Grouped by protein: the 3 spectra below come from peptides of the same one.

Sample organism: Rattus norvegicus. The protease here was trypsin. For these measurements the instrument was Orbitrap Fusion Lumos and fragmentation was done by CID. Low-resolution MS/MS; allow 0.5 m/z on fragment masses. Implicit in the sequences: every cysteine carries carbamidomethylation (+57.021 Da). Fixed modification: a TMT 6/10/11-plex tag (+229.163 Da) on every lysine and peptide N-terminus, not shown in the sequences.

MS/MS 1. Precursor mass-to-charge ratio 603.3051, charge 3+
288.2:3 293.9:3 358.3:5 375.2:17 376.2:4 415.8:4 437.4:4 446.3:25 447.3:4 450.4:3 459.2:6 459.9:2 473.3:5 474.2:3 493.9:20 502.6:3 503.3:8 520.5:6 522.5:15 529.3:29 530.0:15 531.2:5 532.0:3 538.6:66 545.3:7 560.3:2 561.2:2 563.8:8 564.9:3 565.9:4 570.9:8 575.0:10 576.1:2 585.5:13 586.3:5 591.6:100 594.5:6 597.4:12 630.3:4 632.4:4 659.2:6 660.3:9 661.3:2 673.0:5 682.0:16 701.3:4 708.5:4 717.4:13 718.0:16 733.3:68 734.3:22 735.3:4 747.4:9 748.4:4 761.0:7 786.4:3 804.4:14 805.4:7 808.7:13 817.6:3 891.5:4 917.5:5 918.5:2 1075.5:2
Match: CLTEPSSGSDVASIR - high, 99%
Annotated peaks: 733.3 is b4, 538.6 is y11++, 529.3 is y11-H2O++, 446.3 is y4, 734.3 is b4 13C, 493.9 is b7-H2O++, 375.2 is y3, 682.0 is b11++, 522.5 is b8-H2O++, 804.4 is y8, 717.4 is b12++, 808.7 is b14-H2O++, 597.4 is prec-H2O+++, 575.0 is b9++, 660.3 is y6, 747.4 is y7, 503.3 is b2, 545.3 is y5, 805.4 is y8 13C, 531.2 is b8++, 917.5 is b6, 376.2 is y3 13C, 891.5 is y9, 447.3 is y4 13C, 632.4 is b10++, 748.4 is y7 13C, 288.2 is y2, 786.4 is y8-H2O, 1075.5 is y11, 918.5 is b6 13C, 661.3 is y6 13C

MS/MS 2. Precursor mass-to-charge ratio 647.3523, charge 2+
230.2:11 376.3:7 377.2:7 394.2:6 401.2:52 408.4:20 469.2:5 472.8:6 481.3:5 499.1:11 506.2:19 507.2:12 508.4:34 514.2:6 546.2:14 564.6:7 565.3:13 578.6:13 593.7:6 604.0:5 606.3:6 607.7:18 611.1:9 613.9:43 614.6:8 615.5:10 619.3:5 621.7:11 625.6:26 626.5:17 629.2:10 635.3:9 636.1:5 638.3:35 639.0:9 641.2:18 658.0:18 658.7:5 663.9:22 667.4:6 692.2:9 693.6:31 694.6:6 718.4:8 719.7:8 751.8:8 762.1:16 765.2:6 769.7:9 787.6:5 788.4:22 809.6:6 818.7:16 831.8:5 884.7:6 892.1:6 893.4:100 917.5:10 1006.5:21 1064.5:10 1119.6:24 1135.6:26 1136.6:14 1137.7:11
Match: FEGTNDILR - high, 98%
Annotated peaks: 893.4 is b6, 401.2 is y3, 638.3 is prec-H2O++, 1119.6 is b8, 788.4 is y7, 1006.5 is b7, 506.2 is b2, 917.5 is y8

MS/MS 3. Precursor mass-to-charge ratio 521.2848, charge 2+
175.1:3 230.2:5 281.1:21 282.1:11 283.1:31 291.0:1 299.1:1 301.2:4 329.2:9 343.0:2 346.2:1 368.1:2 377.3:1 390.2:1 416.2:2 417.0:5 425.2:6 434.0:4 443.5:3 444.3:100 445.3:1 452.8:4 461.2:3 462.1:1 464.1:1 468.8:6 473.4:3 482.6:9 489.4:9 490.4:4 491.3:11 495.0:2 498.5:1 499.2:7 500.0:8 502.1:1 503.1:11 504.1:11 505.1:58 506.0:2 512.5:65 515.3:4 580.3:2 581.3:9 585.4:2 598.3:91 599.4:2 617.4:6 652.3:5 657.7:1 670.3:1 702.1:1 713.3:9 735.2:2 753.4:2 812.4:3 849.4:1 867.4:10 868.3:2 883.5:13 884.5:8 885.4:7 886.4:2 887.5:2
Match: VDHATNR - high, 99%
Annotated peaks: 444.3 is b2, 598.3 is y5, 512.5 is prec-H2O++, 867.4 is b6, 713.3 is y6, 581.3 is b3, 329.2 is b1, 652.3 is b4, 301.2 is a1, 461.2 is y4, 175.1 is y1, 753.4 is b5, 599.4 is y5 13C, 868.3 is b6 13C, 462.1 is y4 13C, 390.2 is y3, 445.3 is b2 13C

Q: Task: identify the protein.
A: Very long-chain specific acyl-CoA dehydrogenase, mitochondrial (Acadvl, P45953).

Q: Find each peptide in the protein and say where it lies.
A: CLTEPSSGSDVASIR (215-229), VDHATNR (360-366), FEGTNDILR (461-469).

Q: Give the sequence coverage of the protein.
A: They cover 31 of 655 residues (5%).